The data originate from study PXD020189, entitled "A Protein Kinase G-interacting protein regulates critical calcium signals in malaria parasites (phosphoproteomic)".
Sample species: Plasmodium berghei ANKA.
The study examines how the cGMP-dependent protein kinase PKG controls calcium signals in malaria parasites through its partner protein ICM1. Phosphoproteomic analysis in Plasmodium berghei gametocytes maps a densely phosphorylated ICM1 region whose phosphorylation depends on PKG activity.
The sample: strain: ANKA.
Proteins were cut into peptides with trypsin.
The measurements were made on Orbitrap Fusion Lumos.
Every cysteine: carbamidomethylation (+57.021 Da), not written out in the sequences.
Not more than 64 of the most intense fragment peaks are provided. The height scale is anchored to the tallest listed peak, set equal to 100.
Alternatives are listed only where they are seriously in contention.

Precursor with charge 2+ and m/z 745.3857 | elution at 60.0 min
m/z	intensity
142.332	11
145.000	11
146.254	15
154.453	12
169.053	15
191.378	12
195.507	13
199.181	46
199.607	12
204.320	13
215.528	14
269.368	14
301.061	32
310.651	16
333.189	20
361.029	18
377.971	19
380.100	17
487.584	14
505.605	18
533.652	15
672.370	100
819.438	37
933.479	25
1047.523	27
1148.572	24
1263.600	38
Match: LLDTNNFPEITGR (very high, 99%)
PTMs: none
Chemical formula: C65H104N18O22
Theoretical neutral mass: 1488.7573 Da
Explained intensity: 52%
Bonds covered: 7 of 12
Source protein: glutamate synthase (NADH) (PBANKA_1009500, A0A509AMP0)
Protein positions: 2413-2425
Organism: Plasmodium berghei
Precursor neutral mass: 1488.757 Da
Interpreted peaks: 333.189 -> y3+ +TGR, 672.370 -> y6+ +PEI, 819.438 -> y7+ +F, 933.479 -> y8+ +N, 1047.523 -> y9+ +N, 1148.572 -> y10+ +T, 1263.600 -> y11+ +D, 199.181 -> a2+